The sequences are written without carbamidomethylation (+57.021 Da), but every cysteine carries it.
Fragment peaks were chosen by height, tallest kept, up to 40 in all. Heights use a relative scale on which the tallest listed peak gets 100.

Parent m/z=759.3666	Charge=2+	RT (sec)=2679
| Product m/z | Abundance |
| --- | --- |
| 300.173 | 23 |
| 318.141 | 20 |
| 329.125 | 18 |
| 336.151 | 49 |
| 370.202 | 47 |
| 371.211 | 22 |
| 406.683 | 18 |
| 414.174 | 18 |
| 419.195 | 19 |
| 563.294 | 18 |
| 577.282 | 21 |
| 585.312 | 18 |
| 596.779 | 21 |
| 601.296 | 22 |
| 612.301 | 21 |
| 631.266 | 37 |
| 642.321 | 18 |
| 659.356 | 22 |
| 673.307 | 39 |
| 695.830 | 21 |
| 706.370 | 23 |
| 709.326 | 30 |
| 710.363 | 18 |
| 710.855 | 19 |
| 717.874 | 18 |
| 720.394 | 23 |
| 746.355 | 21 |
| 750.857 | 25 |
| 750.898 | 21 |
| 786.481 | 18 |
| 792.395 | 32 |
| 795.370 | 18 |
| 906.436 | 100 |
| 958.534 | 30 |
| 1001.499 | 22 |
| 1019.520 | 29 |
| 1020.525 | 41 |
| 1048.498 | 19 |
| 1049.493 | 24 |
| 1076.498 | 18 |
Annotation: 792.40 = y7, 906.44 = y8, 1019.52 = y9, 336.15 = b3, 612.30 = b5, 318.14 = b3-H2O, 750.86 = prec-NH3(2+)
Match: STFYLNSSGLICR (prob. 80%)

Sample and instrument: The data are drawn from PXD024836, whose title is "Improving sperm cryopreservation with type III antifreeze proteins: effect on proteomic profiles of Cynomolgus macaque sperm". Sample details: organism: Macaca fascicularis; material: sperm. Proteins were proteolysed with trypsin. For these measurements the instrument was timsTOF Pro.